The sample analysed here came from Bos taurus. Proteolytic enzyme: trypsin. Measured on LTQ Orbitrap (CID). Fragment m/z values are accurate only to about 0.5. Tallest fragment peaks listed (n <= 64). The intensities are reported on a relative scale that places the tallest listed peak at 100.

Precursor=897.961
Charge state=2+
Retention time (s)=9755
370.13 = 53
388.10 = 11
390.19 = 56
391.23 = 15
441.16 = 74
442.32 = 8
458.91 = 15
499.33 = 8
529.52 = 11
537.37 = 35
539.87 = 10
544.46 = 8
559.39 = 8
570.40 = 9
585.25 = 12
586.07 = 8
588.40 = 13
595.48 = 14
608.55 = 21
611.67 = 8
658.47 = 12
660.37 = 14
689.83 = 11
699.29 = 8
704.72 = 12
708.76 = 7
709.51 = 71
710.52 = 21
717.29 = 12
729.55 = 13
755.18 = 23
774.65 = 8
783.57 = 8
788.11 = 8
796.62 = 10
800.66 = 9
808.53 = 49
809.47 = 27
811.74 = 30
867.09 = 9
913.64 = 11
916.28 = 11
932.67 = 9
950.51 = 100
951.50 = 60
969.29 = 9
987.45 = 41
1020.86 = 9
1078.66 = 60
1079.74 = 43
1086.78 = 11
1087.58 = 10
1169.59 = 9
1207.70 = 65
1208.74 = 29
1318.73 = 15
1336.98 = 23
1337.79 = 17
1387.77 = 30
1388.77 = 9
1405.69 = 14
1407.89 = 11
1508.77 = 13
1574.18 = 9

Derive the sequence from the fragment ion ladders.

The neutral mass of the precursor (m/z 897.961, 2+) is 1793.907 Da.

The y ladder begins at 19.018 (water plus a proton) and is read from the C-terminus:
y? 390.19: +371.17 = a gap (residues unknown)
y? 537.37: +147.18 = F
y? 608.55: +71.18 = A
y? 709.51: +100.96 = T
y? 808.53: +99.02 = V
y? 950.51: +141.98 = maybe A + A
y? 1078.66: +128.15 = K/Q
y? 1207.70: +129.04 = E
y? 1336.98: +129.28 = E
y? 1407.89: +70.91 = A
y? 1508.77: +100.88 = T
From: last y ion; to: whole peptide (MH+); difference: 286.14 = a gap (residues unknown)

b series, read from the N-terminus, beginning at a proton (1.007):
b? 388.10: +387.09 = a gap (residues unknown)
b? 588.40: +200.30 = a gap consistent with A + E, or L/I + S, or T + V
b? 717.29: +128.89 = E
b? 987.45: +270.16 = a gap consistent with N + R
b? 1086.78: +99.33 = V
b? 1405.69: +318.91 = a gap consistent with R + Y
From the final b ion to the full peptide (MH+, water subtracted): 371.21 = a gap (residues unknown)

The steps fix [286.14 Da]TAEE(K/Q)[141.98 Da]VTAF[371.17 Da], where a mass stands for residues that they leave open.

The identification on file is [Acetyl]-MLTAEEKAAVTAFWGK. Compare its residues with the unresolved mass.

The gap of 286.14 is [Acetyl]-ML, calculated 286.135.
The gap of 141.98 is AA, calculated 142.074.
The gap of 371.17 is WGK, calculated 371.196.
Whole peptide: calculated 1793.902 Da, measured 1793.907.

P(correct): 99%
Interpreted peaks: 370.13: b3-18, 388.10: b3, 390.19: y3, 391.23: y3 13C, 441.16: b4-18, 442.32: b4-18 13C, 537.37: y4, 539.87: y10^2+, 570.40: b5-18, 588.40: b5, 608.55: y5, 699.29: b6-18, 704.72: y13^2+, 709.51: y6, 710.52: y6 13C, 717.29: b6, 755.18: y14^2+, 796.62: b14^2+, 808.53: y7, 809.47: y7 13C, 811.74: y15^2+, 950.51: y9, 951.50: y9 13C, 987.45: b9, 1078.66: y10, 1079.74: y10 13C, 1086.78: b10, 1087.58: b10 13C, 1169.59: b11-18, 1207.70: y11, 1208.74: y11 13C, 1318.73: y12-18, 1336.98: y12, 1337.79: y12 13C, 1387.77: b13-18, 1405.69: b13, 1407.89: y13, 1508.77: y14